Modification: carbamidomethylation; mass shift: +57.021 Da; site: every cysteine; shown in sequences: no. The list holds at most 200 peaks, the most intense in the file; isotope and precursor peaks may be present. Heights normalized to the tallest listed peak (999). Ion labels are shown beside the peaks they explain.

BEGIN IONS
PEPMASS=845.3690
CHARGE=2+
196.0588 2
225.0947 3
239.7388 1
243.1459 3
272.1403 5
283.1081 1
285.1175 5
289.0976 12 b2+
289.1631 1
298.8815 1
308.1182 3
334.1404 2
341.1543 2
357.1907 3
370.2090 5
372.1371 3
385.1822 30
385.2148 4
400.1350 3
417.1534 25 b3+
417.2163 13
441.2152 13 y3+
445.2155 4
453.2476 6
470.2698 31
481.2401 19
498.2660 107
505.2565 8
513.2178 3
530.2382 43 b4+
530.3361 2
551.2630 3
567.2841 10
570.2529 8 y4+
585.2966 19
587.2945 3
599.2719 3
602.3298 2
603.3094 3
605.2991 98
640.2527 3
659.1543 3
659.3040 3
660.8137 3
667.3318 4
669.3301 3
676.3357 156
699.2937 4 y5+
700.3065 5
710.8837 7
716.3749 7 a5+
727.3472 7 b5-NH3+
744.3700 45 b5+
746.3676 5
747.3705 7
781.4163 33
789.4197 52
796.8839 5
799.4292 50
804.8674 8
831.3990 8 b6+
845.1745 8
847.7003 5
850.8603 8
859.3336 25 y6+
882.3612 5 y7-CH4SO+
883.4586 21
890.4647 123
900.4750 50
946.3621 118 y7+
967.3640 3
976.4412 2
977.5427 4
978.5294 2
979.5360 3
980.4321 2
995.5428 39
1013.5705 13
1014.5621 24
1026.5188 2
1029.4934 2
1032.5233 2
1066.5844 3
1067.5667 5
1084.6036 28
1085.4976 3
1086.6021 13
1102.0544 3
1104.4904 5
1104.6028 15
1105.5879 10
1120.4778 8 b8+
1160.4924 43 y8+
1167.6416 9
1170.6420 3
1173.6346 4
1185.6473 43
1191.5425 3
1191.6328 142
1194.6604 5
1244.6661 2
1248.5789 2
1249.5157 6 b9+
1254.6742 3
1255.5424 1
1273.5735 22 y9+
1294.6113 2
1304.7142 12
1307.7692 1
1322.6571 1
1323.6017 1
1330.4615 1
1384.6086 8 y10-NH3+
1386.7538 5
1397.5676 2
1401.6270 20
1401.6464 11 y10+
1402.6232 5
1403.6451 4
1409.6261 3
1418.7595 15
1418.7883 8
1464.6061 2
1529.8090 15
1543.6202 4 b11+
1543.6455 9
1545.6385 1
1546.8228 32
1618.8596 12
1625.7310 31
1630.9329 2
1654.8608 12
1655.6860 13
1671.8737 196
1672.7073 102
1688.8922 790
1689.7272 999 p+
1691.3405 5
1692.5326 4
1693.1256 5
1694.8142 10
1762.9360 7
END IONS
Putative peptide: CQQLK[+86.0368]SCEEFM[+15.9949]K
ID confidence: tentative, 40%

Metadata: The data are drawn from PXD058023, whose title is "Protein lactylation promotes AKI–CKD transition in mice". Biological source: Mus musculus. Recorded for this sample: material: kidney. The proteins had been digested by trypsin. Tandem mass spectra were obtained on timsTOF Pro. Fragment peaks have been charge-reduced to 1+ wherever their charge could be determined.